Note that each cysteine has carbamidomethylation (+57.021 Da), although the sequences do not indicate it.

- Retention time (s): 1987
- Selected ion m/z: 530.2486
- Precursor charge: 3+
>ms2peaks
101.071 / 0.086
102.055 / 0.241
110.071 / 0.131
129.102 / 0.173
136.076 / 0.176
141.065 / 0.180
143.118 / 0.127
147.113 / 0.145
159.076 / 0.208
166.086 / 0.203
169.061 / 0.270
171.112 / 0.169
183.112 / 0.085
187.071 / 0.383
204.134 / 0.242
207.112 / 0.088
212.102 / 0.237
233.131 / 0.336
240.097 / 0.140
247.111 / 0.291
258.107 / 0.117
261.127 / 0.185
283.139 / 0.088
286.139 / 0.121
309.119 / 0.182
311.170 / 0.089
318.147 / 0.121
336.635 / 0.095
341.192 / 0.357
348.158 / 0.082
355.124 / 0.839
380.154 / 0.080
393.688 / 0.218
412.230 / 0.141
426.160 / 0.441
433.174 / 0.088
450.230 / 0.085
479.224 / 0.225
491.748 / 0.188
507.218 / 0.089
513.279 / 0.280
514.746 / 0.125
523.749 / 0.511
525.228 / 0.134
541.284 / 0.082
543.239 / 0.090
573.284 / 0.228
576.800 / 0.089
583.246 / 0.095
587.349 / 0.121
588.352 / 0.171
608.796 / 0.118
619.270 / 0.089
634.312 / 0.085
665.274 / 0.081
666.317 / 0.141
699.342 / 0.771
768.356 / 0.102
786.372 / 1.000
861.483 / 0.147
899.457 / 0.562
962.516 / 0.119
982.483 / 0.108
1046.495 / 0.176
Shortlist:
1. EGADAVM(ox)LSGETAHGK, high, 99%
PTMs: oxidation on M7; Theoretical neutral mass: 1587.7199 Da; Explained intensity: 78%; Cleavages seen: 13 of 15; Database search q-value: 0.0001; Measured neutral mass: 1587.724 Da; Residues the ladder does not order: E1-G2, G10-E11
Peaks accounted for:
- 102.055: a1
- 110.071: Imm-H
- 129.102: y1-H2O
- 143.118: internal AV-CO
- 147.113: y1
- 159.076: a2
- 169.061: b2-H2O
- 171.112: internal AV
- 187.071: b2
- 204.134: y2
- 233.131: internal M(ox)L-CO
- 240.097: b3-H2O
- 247.111: internal VM(ox)
- 258.107: b3
- 261.127: internal M(ox)L
- 286.139: internal DAV
- 318.147: internal AVM(ox)
- 341.192: y3
- 348.158: internal M(ox)LS
- 355.124: b4-H2O
- 393.688: y8 2+
- 412.230: y4
- 426.160: b5-H2O
- 433.174: internal DAVM(ox)
- 450.230: y9 2+
- 491.748: y10-CH4SO 2+
- 513.279: y5
- 514.746: y10-H2O 2+
- 523.749: y10 2+
- 525.228: b6-H2O
- 541.284: y11-CH4SO 2+
- 543.239: b6
- 573.284: y11 2+
- 576.800: y12-CH4SO 2+
- 608.796: y12 2+
- 634.312: y13-CH4SO 2+
- 666.317: y13 2+
- 699.342: y7
- 768.356: y8-H2O
- 786.372: y8
- 899.457: y9
- 1046.495: y10

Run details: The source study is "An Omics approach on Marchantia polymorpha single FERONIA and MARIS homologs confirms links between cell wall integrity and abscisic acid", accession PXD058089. The sample derives from Marchantia polymorpha. Sample conditions: run type: fraction series; material: thallus with rhizoids; pooled conditions: Tak-1, Tak-2, Mpfer-1, Mpmri-1; extract: strong cation exchange fractionation; fraction: SCX fraction 5. The enzyme used for digestion was trypsin. Fragment spectra were generated by HCD and measured on Q Exactive Plus.